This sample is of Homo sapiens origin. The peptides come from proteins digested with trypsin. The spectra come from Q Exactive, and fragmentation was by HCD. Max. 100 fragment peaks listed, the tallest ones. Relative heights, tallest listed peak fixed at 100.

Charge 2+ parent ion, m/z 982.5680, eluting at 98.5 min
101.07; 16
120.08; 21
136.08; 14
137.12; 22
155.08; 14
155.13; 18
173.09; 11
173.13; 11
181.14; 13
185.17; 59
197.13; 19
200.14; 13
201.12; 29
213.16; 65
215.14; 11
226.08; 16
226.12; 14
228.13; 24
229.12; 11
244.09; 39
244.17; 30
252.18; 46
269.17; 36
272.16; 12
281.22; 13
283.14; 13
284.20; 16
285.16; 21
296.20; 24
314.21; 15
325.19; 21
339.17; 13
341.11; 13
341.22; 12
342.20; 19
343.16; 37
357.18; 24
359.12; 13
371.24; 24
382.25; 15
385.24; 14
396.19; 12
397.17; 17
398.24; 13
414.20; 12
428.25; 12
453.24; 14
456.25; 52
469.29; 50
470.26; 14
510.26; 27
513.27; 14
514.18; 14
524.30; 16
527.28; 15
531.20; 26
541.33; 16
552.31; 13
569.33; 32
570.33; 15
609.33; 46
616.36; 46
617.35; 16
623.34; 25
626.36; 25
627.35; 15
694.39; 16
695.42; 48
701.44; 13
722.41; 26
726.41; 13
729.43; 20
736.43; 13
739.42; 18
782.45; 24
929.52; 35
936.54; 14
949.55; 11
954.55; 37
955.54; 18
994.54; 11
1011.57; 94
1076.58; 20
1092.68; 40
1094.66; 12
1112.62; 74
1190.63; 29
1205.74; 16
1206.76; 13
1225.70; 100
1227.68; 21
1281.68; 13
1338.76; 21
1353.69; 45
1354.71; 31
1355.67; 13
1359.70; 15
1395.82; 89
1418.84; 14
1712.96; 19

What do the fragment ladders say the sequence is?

With m/z 982.5680 and charge 2+, the precursor has a neutral mass of 1963.121 Da.

y-ion ladder, read starting at the C-terminus, from H2O plus a proton (19.018):
y1 155.13: +136.11 = K(+8.01)
y2 269.17: +114.04 = N
y3 382.25: +113.08 = L/I
y4 469.29: +87.04 = S
y5 616.36: +147.07 = F
y6 729.43: +113.07 = L/I
y8 954.55: +225.12 = perhaps P + Q (order unknown)
y9 1011.57: +57.02 = G
y10 1112.62: +101.05 = T
y11 1225.70: +113.08 = L/I
y13 1395.82: +170.12 = perhaps A + V, or G + L/I (order unknown)
From the last y ion to the whole peptide (MH+): 568.31 = an unread stretch

b series, N-terminal end first, starting from the mass of a proton (1.007):
b2 213.16: +212.15 = perhaps L/I + V (order unknown)
b3 342.20: +129.04 = E
b4 456.25: +114.05 = N
b5 569.33: +113.08 = L/I
b6 626.36: +57.03 = G

Joining the ladders at b 626.36 and y 1225.70: 113.08 = L/I

Result: [212.15]ENLGLLTG[225.12]LFSLNK[Label:13C(6)15N(2)], incomplete where a mass is shown. L is written for L/I.

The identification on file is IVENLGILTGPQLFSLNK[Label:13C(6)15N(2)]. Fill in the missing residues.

- IV: calculated 212.152, observed 212.15
- PQ: calculated 225.111, observed 225.12
Calculated mass 1963.123 Da; observed 1963.121 Da.

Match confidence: 0.99
Fragment annotation: 1225.70 -> y11+; 1011.57 -> y9+; 1395.82 -> y13+; 1112.62 -> y10+; 213.16 -> b2+; 185.17 -> a2+; 456.25 -> b4+; 469.29 -> y4+; 609.33 -> b6-NH3+; 616.36 -> y5+; 244.09 -> internal EN; 343.16 -> internal VEN; 954.55 -> y8+; 269.17 -> y2+; 569.33 -> b5+; 201.12 -> internal SL; 722.41 -> b7-NH3+; 626.36 -> b6+; 228.13 -> internal NL; 357.18 -> internal ENL; 137.12 -> y1-H2O+; 285.16 -> internal NLG; 120.08 -> F immonium; 729.43 -> y6+; 342.20 -> b3+; 197.13 -> internal LT-H2O; 155.13 -> y1+; 284.20 -> internal LGI; 226.08 -> internal EN-H2O; 101.07 -> Q immonium; 382.25 -> y3+; 314.21 -> a3+; 385.24 -> internal GILT; 155.08 -> internal GP; 226.12 -> internal PQ; 936.54 -> b9-NH3+; 200.14 -> internal NL-CO; 339.17 -> internal ENL-H2O; 283.14 -> internal GPQ; 398.24 -> internal NLGI; 552.31 -> b5-NH3+; 272.16 -> internal LTG; 428.25 -> a4+; 994.54 -> y9-NH3+; 229.12 -> internal VE; 173.13 -> internal SL-CO; 215.14 -> internal LT